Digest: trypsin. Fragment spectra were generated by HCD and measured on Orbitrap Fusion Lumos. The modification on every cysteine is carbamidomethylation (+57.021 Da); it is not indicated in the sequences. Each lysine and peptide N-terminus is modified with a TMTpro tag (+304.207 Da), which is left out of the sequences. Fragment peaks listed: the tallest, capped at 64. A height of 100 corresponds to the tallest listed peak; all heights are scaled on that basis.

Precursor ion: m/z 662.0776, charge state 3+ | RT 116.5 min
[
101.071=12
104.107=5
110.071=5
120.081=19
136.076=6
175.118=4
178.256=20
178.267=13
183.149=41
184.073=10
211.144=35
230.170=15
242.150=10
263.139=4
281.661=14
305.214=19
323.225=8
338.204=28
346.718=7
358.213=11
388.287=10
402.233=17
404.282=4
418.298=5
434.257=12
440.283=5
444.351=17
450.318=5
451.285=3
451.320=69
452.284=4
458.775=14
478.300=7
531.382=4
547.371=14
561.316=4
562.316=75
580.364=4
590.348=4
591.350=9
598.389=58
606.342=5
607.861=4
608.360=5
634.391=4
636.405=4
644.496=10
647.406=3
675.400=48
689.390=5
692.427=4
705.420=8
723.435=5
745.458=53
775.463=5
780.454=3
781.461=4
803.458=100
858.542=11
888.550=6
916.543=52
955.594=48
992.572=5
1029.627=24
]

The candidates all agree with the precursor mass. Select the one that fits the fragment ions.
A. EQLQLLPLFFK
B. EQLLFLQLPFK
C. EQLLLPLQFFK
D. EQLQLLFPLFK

Answer: A (EQLQLLPLFFK). Counting the matched b and y ions gives 12 for A, 5 for B, 6 for C and 10 for D.

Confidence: 0.99
Peaks accounted for:
Q immonium	101.071
F immonium	120.081
int(LP-CO)	183.149
int(LP)	211.144
int(QL)	242.150
whole tag	305.214
int(PLF)	358.213
b1	434.257
y1	451.320
int(QLLP)	452.284
y5(2+)	478.300
b2	562.316
y2	598.389
a3	647.406
b3	675.400
y3	745.458
a4	775.463
b4	803.458
y4	858.542
a5	888.550
b5	916.543
y5	955.594
b6	1029.627